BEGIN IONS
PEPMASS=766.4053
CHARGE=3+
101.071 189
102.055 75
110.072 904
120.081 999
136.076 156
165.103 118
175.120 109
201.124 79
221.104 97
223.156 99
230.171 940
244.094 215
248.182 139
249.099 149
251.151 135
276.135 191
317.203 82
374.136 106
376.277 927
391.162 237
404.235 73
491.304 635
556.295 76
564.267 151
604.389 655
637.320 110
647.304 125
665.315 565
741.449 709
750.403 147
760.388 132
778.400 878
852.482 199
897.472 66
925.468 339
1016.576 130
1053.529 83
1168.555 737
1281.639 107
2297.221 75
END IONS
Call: [+229.1629]-SSC[+57.0215]TLFQDIFQHLDK[+229.1629]
Estimated probability: 0.99
Molecular formula: C97[13C]8H163N23[15N]2O30S; Explained intensity: 90%; Bond coverage: 13 of 14; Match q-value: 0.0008; From protein: Multiple inositol polyphosphate phosphatase 1 (MINPP1, Q9UNW1); Taxon: Homo sapiens; Neutral mass: 2296.194 Da; Residues whose order the peaks leave open: F10-Q11
Explained peaks:
101.071 → imm. Q
110.072 → imm. H
120.081 → imm. F
223.156 → internal-HL-CO
230.171 → intact tag
244.094 → internal-QD
251.151 → internal-HL
276.135 → internal-FQ
317.203 → b1
376.277 → y1
391.162 → internal-FQD
404.235 → b2
491.304 → y2
564.267 → b3
604.389 → y3
637.320 → a4
647.304 → b4-H2O
665.315 → b4
741.449 → y4
750.403 → a5
778.400 → b5
852.482 → y5-NH3
897.472 → a6
925.468 → b6
1016.576 → y6
1053.529 → b7
1168.555 → b8
1281.639 → b9
2297.221 → parent

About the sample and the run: The origin of the sample is Homo sapiens. The sample: strain: iPSC line with NKX2-1 GFP and SFTPC tdTomato reporters; material: iPSC-derived alveolar epithelial type 2 cells; genotype: doxycycline-inducible KRAS G12D in AAVS1; extract: whole proteome; tmt mix: doxycycline vs vehicle. Cleaved with trypsin. The data come from Q Exactive HF-X. Processing: isotope clusters collapsed and converted to charge 1; other peaks left as measured.